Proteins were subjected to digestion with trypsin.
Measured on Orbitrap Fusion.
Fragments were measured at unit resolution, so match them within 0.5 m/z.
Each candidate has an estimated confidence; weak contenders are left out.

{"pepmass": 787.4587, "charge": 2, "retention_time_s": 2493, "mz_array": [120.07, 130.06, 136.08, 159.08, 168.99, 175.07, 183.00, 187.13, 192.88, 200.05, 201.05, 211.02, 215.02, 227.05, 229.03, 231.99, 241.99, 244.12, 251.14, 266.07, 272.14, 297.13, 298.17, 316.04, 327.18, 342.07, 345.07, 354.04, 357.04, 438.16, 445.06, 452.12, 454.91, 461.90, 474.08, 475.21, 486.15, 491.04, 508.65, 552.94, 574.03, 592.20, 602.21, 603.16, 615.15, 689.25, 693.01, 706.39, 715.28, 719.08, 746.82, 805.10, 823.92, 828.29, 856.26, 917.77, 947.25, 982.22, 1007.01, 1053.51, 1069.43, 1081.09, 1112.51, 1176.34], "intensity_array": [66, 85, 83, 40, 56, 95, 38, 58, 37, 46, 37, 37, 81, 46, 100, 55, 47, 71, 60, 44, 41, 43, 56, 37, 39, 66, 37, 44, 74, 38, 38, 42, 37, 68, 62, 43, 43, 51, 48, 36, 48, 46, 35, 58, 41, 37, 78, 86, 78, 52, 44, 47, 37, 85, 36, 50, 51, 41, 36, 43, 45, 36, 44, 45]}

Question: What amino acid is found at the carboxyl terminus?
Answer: Arginine (R)

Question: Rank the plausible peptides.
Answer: EVIYQLLLQWIR (0.99)

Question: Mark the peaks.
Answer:
imm. Y	136.08
imm. W	159.08
y(1)	175.07
b(2)-18	211.02
b(2)	229.03
b(3)	342.07
y(3)	474.08
y(4)	602.21
b(5)-18	615.15
y(5)	715.28
y(6)	828.29
y(8)	1069.43

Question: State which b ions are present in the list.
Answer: b2 and b3.

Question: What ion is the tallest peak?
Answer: m/z 229.03 corresponds to b(2), i.e. the first 2 residues (EV), charge 1+.

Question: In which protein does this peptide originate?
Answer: Protein immune deficiency (imd, Q7K4Z4, Drosophila melanogaster), residues 220 to 231.